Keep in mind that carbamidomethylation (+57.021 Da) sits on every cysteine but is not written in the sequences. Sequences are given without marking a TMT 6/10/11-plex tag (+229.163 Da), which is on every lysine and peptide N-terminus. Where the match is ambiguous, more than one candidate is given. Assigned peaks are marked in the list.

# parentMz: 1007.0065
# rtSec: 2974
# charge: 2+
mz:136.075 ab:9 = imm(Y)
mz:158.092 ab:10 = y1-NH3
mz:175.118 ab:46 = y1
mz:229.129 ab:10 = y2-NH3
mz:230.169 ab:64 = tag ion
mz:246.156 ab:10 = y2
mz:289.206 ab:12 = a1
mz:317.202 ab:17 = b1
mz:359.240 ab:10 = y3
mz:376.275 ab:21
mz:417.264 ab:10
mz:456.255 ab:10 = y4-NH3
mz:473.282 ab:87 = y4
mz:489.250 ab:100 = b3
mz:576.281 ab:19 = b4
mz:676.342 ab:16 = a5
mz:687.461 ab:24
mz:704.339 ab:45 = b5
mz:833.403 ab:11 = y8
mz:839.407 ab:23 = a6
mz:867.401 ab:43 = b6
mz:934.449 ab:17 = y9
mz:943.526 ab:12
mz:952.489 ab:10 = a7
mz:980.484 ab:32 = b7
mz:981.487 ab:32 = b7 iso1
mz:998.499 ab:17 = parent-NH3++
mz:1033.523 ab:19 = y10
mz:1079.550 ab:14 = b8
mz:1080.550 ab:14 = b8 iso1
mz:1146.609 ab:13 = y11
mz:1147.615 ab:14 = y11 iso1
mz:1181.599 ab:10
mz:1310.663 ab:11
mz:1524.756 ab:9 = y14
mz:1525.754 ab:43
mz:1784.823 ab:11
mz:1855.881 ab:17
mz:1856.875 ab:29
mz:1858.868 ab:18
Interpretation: SGDSQYIVTASSDNLAR (very high, 99%)
Mods: only the fixed ones
Monoisotopic mass: 2012.0014 Da
Explained intensity: 78%
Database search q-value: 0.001
Observed mass: 2011.998 Da
Specificity: one end was not made by the enzyme
Order taken from the database: G2-D3, A10-D13

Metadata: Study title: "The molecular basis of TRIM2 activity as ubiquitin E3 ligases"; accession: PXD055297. The study covers Homo sapiens and Mus musculus. Experimental condition: method: TMT isobaric labelling, high pH reversed-phase fractionation, nanoLC-MS/MS DDA; fraction: fraction 7. The protease used was trypsin. Fragmentation was done with HCD.